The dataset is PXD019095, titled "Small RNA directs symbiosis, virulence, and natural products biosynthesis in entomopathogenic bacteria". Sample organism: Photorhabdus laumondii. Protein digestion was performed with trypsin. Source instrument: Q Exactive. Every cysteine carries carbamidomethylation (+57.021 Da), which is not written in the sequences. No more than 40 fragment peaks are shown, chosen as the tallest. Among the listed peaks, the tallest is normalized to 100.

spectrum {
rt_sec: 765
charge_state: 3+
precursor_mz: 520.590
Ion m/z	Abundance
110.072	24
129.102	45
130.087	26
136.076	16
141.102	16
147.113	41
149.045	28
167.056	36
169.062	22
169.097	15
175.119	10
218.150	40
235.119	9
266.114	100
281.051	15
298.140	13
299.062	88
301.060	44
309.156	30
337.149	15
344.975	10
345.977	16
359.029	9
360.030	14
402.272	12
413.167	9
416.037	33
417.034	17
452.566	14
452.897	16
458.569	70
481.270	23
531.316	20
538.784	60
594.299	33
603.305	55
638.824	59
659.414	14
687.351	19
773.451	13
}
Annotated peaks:
  147.11 y(1)+
  218.15 y(2)+
  402.27 y(4)+
  531.32 y(5)+
  659.41 y(6)+
  773.45 y(7)+
  481.27 y(9)++
  538.78 y(10)++
  603.31 y(11)++
  638.82 y(12)++
  687.35 y(13)++
  458.57 y(13)+++
  129.10 y(1)-H2O+
  130.09 y(1)-NH3+
  594.30 y(11)-H2O++
  169.06 b(2)-H2O+
  266.11 b(3)-H2O+
  337.15 b(4)-H2O+
  141.10 int(PA-CO)
  169.10 int(PA)
  298.14 int(PAE)
  413.17 int(PAED)
Call: EGPAEDSTNKEAIAK
Estimated confidence: 0.99
Molecular formula: C64H106N18O27 | Matched intensity: 63% | Backbone bonds with an ion: 11 of 14 | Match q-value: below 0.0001 | Neutral mass: 1558.748 Da | Residues whose order the peaks leave open: E1-G2, S7-T8, A12-I13